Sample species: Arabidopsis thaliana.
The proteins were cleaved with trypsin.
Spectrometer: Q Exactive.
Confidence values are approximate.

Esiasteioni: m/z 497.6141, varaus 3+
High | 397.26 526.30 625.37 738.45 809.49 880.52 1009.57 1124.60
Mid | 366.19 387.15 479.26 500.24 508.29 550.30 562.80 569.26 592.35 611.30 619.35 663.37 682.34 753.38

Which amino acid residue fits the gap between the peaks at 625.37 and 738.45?
Observed 113.08, residue mass 113.08, matched to leucine or isoleucine (L/I).

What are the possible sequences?
GPVIDEAALVEHLK [99%]

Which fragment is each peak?
ion	m/z
y3+	397.26
internal-LVEH	479.26
y4-H2O+	508.29
y4+	526.30
y10++	562.80
b6+	611.30
y11++	619.35
y5+	625.37
b7+	682.34
y6+	738.45
b8+	753.38
y7+	809.49
y8+	880.52
y9+	1009.57
y10+	1124.60

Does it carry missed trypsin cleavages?
None.

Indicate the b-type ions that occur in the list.
b6, b7 and b8.

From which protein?
Glycerate dehydrogenase HPR, peroxisomal (HPR, Q9C9W5), residues 274 to 287; number of other genes with the same peptide: 2.